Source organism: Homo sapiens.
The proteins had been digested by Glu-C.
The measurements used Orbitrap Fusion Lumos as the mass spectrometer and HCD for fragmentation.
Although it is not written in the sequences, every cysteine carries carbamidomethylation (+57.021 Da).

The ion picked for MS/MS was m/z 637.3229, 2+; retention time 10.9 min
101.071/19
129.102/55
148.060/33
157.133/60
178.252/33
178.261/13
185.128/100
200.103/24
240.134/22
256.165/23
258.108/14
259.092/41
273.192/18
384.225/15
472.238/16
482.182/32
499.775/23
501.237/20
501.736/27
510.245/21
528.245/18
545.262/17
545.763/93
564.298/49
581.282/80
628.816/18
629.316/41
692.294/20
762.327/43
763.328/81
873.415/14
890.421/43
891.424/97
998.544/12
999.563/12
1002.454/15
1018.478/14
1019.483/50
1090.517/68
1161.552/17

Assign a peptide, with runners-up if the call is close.
1. LAAQKAREEEE [99%]

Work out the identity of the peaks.
101.07 -> imm. Q, 148.06 -> y1, 157.13 -> a2, 185.13 -> b2, 256.17 -> b3, 259.09 -> y2-18, 384.23 -> b4, 545.26 -> y9^2+, 762.33 -> y6, 890.42 -> y7, 1018.48 -> y8

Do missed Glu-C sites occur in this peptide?
The chain stayed uncut after E8, E9 and E10, which makes 3.

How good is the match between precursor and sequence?
Calculated m/z 637.3228 implies an error of +0.2 ppm.